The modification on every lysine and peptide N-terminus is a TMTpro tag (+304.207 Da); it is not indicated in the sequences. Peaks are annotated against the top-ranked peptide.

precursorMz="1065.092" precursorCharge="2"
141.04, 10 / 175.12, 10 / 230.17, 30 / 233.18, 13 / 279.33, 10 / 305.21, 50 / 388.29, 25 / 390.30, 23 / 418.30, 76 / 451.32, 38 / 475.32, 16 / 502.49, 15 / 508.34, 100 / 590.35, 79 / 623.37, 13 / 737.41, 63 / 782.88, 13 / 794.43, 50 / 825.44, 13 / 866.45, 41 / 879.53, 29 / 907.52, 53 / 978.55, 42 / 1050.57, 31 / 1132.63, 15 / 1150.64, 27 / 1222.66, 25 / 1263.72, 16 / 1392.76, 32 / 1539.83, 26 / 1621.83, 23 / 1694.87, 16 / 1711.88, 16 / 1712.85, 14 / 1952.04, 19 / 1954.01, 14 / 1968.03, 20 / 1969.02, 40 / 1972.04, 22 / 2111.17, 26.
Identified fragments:
451.32: y1
508.34: y2
623.37: y3
866.45: y5
1050.57: y7
1222.66: y9
1539.83: y12
1711.88: y14
418.30: b1
475.32: b2
590.35: b3
737.41: b4
794.43: b5
907.52: b6
978.55: b7
1150.64: b9
1263.72: b10
1392.76: b11
1621.83: b13
1132.63: b9-H2O
390.30: a1
879.53: a6
305.21: intact tag
Top hit: IGDFGLATALENDGK
Reliability: confident
Matched intensity: 74% | Cleavages seen: 14 of 14 | Taxon: Mus musculus

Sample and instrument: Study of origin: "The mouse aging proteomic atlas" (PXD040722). The specimen is from Mus musculus. Recorded for this sample: strain: C57BL/6J; genotype: wild type; mixed in run: ages 6, 15, 24 and 30 months. Digestion: trypsin. What were the spectra measured on? Orbitrap Fusion Lumos.